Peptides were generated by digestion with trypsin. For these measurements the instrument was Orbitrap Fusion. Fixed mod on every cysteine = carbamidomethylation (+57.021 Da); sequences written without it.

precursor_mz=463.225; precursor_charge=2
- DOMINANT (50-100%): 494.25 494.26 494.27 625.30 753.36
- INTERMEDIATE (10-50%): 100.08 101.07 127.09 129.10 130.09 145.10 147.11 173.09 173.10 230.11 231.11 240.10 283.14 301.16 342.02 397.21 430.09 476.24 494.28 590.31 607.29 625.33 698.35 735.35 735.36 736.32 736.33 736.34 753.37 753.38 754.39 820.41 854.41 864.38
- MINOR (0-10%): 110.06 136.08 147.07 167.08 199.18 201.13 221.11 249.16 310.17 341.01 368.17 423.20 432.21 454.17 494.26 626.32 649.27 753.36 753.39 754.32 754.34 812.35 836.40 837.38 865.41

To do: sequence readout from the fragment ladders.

Neutral precursor mass: 924.435 Da, from m/z 463.225 at charge 2+.

y series, read from the C-terminus, beginning at water plus a proton (19.018):
y1 147.11: +128.09 = K
y2 310.17: +163.06 = Y
y3 397.21: +87.04 = S
y4 494.26: +97.05 = P
y5 625.30: +131.04 = M
y6 753.36: +128.06 = Q
y7 854.41: +101.05 = T
Taking the last y ion from MH+ leaves 71.03 = A

b series from the N-terminal end, starting value H+ (1.007):
b2 173.09: +172.08 = a gap (could be A + T, in either order)
b3 301.16: +128.07 = Q

Record: peptide ATQMPSYK, matched; mass 924.438 Da, calculated.

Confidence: 0.99
Peak identities: y4 494.26; y5 625.30; y6 753.36; b2 173.09; a2 145.10; y6-H2O 735.35; b3-H2O 283.14; y6-NH3 736.33; y7 854.41; y5-H2O 607.29; internal TQ 230.11; b3 301.16; y1 147.11; y3 397.21; y4-H2O 476.24; y1-NH3 130.09; y1-H2O 129.10; y7-H2O 836.40; immonium Y 136.08; y2 310.17; y7-NH3 837.38